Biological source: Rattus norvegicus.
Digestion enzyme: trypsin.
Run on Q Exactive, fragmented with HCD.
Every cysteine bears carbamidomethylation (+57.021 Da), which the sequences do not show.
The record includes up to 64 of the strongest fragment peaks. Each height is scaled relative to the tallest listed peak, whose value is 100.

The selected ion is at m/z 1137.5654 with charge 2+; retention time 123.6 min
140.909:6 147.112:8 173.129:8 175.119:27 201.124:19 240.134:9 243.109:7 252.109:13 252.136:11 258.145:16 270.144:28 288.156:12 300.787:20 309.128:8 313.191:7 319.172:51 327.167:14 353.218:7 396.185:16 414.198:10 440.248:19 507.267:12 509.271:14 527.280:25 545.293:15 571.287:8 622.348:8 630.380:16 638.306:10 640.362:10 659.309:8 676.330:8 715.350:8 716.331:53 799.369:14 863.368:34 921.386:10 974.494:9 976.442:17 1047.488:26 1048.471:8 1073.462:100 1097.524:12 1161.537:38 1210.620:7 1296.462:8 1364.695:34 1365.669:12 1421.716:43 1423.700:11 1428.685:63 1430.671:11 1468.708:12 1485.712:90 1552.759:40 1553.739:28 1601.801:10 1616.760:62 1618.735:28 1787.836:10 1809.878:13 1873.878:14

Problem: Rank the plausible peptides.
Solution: LSSISGIMGPGLNAIM(ox)GPQDGSR (confidence 0.99)

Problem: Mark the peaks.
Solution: a(2) (173.129) | y(1) (175.119) | b(2) (201.124) | internal ISG-H2O (240.134) | internal ISG (258.145) | b(3)-H2O (270.144) | b(3) (288.156) | y(3) (319.172) | b(6)-H2O (527.280) | b(6) (545.293) | b(7)-H2O (640.362) | y(6) (659.309) | y(7) (716.331) | y(8)-CH4SO (799.369) | y(8) (863.368) | y(9) (976.442) | y(10) (1047.488) | y(11) (1161.537) | b(13)-NH3 (1210.620) | y(14)-CH4SO (1364.695) | y(15)-CH4SO (1421.716) | y(14) (1428.685) | y(15) (1485.712) | y(16)-CH4SO (1552.759) | y(16) (1616.760) | y(19) (1873.878)